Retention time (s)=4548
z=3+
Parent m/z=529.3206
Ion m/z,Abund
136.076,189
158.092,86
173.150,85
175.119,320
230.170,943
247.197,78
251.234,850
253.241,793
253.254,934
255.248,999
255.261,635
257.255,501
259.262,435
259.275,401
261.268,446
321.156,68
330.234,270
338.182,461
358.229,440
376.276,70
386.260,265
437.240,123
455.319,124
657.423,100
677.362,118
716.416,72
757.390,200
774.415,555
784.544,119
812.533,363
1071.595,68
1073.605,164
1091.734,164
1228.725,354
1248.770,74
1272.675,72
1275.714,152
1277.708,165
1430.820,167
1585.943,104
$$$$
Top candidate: [+229.1629]-QPK[+229.1629]PPIEYR
Confidence in the match: confident
Not ruled out: none
PTMs: a TMT 6/10/11-plex tag on the N-terminus and a TMT 6/10/11-plex tag on K3
Monoisotopic mass: 1584.9394 Da
Error: +0.4 ppm
Explained intensity: 38%
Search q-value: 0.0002
From protein: Ion transport domain-containing protein (MGAL_10B009015, A0A8B6GIP7)
Order not shown by the fragments: P2-K3, P5-E7
Fragment annotation: imm Y 136.076, y1-NH3 158.092, y1 175.119, tag ion 230.170, y2-NH3 321.156, a1 330.234, y2 338.182, b1 358.229, internal-PPIE 437.240, y5 677.362, y6-NH3 757.390, y6 774.415, a3 784.544, b3 812.533, y8 1228.725, b7 1248.770, prec 1585.943

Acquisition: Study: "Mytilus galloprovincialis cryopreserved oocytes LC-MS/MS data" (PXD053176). The specimen is from Mytilus galloprovincialis. Recorded for this sample: material: oocytes; multiplexed conditions: seawater control, DMSO 1.5 M, ethylene glycol 1.5 M, each cryoprotectant with flash freezing or monitored slow freezing; fraction: 5. Proteolytic enzyme: trypsin. The instrument was LTQ Orbitrap Elite.